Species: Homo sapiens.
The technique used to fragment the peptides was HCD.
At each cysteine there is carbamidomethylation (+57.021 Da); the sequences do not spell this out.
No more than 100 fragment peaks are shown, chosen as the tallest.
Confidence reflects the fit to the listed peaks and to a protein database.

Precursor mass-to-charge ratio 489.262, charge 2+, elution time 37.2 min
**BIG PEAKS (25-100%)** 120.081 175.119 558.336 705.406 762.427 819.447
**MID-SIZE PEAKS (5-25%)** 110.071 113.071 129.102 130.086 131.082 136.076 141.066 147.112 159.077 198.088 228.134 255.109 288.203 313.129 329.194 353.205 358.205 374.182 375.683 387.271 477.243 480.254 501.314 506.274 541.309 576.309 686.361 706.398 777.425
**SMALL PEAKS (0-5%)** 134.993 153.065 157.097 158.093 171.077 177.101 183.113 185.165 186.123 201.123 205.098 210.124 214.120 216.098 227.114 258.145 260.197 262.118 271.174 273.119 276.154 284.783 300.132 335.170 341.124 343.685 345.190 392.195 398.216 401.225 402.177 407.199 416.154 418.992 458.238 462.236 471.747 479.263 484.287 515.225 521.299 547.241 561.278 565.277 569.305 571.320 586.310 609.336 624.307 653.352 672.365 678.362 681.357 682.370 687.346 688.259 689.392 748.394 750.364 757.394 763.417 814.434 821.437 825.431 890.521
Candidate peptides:
1) GTGGFGNVIR | almost certain, 99%
Monoisotopic mass: 976.5090 Da
Matched intensity: 64%
Backbone bonds with an ion: 8 of 9
From protein: Inhibitor of nuclear factor kappa-B kinase subunit beta (IKBKB, O14920)
Taxon: Homo sapiens
Neutral mass: 976.509 Da
Stretches of unproven order: G1-T2
Identified fragments:
ion	m/z
immonium F	120.081
a2	131.082
b2-H2O	141.066
y1-NH3	158.093
b2	159.077
y1	175.119
int. GF-CO	177.101
int. NV-CO	186.123
b3-H2O	198.088
int. GF	205.098
int. NV	214.120
b3	216.098
b4-H2O	255.109
int. GGF	262.118
y2-NH3	271.174
b4	273.119
y2	288.203
y6++	353.205
y3	387.271
b5-H2O	402.177
precursor-H2O++	480.254
y4-NH3	484.287
y4	501.314
y5-NH3	541.309
y5	558.336
y6	705.406
y7	762.427
y8	819.447